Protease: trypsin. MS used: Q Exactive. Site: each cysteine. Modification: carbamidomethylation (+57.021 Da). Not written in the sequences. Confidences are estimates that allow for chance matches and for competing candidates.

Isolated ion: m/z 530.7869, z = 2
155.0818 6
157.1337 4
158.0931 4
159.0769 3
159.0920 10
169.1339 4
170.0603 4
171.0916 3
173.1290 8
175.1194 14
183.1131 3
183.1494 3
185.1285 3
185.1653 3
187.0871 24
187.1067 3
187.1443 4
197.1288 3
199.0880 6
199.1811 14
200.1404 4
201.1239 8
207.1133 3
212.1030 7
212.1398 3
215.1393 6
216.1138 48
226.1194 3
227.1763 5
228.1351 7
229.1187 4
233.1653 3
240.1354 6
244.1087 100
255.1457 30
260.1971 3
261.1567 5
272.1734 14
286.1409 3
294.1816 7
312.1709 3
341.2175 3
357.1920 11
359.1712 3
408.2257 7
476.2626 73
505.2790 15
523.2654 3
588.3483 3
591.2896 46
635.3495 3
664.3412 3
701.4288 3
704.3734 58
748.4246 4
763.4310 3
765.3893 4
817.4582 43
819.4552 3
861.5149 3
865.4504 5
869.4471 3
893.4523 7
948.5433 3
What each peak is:
| m/z | ion |
|---|---|
| 175.1194 | y1+ |
| 272.1734 | y2+ |
| 476.2626 | y4+ |
| 591.2896 | y5+ |
| 704.3734 | y6+ |
| 817.4582 | y7+ |
| 244.1087 | b2+ |
| 357.1920 | b3+ |
| 158.0931 | y1-NH3+ |
| 255.1457 | y2-NH3+ |
| 216.1138 | a2+ |
| 199.1811 | int(LL-CO) |
| 201.1239 | int(LD-CO) |
| 227.1763 | int(LL) |
| 229.1187 | int(LD) |
| 286.1409 | int(LDG) |
| 159.0920 | immonium W |
Peptide: GWLLDGFPR - low; GWILDGFPR - low